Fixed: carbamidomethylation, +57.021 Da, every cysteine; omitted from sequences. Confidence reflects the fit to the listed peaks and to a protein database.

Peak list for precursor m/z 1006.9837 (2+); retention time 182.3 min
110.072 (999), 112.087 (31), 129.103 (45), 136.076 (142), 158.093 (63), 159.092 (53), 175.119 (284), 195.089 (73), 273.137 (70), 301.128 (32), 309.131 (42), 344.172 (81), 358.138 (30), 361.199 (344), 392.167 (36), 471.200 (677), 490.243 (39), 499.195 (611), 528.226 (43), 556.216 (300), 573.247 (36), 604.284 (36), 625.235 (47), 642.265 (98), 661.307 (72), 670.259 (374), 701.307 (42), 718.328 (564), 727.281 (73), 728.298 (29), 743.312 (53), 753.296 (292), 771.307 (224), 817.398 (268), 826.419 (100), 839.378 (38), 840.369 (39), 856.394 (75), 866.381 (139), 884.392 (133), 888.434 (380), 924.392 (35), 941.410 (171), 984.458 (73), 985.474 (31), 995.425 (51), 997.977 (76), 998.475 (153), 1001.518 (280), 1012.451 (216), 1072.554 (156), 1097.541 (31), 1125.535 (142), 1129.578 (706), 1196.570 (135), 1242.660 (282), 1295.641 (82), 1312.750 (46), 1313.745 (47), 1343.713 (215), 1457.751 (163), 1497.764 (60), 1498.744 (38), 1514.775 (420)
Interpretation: (pyro)-QSYHGNTLGALAVGGNEWR
Confidence in the match: very high, 99%
Close rivals: none
Mods: cyclisation to pyroglutamate on the N-terminus; Molecular formula: C88H129N27O28; Calculated mass: 2011.9500 Da; Matched intensity: 94%; Bond coverage: 16 of 18; Protein: Aminotransferase, class III (L490_3054, A0ABR4RB71); Position in protein: 132-150; Species: Bordetella bronchiseptica; Neutral mass: 2011.953 Da
Explained peaks: 110.072 imm. H, 1129.578 y11, 471.200 a4, 499.195 b4, 718.328 y6, 1514.775 y15, 888.434 y8, 670.259 b6, 361.199 y2, 556.216 b5, 753.296 b7-H2O, 175.119 y1, 1242.660 y12, 1001.518 y9, 817.398 y7, 771.307 b7, 1012.451 b10, 1343.713 y13, 941.410 b9, 1457.751 y14, 1072.554 y10, 998.475 prec-NH3++, 1125.535 b11, 136.076 imm. Y, 866.381 b8-H2O, 1196.570 b12, 884.392 b8, 826.419 y16++, 642.265 a6, 1295.641 b13, 344.172 y2-NH3, 997.977 prec-H2O++, 856.394 a8, 195.089 HG internal, 984.458 a10, 661.307 y5, 273.137 YH-CO internal, 158.093 y1-NH3, 743.312 a7, 159.092 imm. W, 995.425 b10-NH3, 309.131 HGN internal, 701.307 y6-NH3, 490.243 y3, 604.284 y4, 924.392 b9-NH3, 301.128 YH internal, 112.087 imm. R-NH3, 1097.541 a11, 358.138 GGNE internal

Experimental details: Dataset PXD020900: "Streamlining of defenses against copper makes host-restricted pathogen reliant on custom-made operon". The sample is from Bordetella bronchiseptica. Sample details: material: cells; medium: Stainer-Scholte medium. Proteolysis: trypsin. Which instrument? Q Exactive.